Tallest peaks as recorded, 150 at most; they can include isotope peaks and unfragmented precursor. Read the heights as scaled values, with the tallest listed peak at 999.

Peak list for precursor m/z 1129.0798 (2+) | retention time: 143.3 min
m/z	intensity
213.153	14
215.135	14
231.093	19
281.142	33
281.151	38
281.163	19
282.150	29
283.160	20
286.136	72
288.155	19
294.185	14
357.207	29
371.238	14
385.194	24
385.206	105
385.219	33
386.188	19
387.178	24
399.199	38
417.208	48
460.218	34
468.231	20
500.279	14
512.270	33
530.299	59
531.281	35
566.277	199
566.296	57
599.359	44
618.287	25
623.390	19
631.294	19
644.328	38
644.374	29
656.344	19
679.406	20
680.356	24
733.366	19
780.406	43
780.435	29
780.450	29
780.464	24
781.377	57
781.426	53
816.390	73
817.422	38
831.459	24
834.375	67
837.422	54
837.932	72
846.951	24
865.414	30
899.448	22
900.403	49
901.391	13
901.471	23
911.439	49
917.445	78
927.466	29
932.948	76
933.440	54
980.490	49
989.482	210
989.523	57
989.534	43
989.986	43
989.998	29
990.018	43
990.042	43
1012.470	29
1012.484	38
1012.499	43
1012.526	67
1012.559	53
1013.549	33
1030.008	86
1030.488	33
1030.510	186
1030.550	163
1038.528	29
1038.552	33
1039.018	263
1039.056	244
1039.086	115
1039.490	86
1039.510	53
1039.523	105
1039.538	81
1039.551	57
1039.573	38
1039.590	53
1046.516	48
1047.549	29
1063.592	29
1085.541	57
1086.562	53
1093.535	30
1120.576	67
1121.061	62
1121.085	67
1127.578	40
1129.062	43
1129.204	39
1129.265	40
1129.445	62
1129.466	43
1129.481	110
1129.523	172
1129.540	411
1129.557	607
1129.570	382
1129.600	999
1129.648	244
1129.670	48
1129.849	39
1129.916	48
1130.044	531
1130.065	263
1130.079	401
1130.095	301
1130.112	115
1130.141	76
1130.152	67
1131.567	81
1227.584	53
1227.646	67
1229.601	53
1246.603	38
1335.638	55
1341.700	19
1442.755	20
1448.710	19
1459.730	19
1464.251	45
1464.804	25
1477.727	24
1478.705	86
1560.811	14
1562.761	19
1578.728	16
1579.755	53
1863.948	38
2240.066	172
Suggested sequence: SVTELNGDTITNTMTLGDIVY (90%)
Elemental formula: C96H157N23O37S | Matched intensity: 8% | Organism: Mus musculus | Precursor neutral mass: 2256.145 Da | Peptide ends: one end was not made by the enzyme | Order taken from the database: S1-T3, E4-N6, G7-I10, G17-I19, V20-Y21
Labelled peaks:
281.15 y2+
566.28 y5+
780.41 y7+
911.44 y8+
1012.50 y9+
1227.58 y11+
288.16 b3+
644.33 b6+
1030.51 b10+
1131.57 b11+
1578.73 b15+
512.27 b5-H2O+
900.40 b9-NH3+

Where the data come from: Biological source: Mus musculus. Digestion of the proteins employed trypsin. MS instrument: TripleTOF 5600.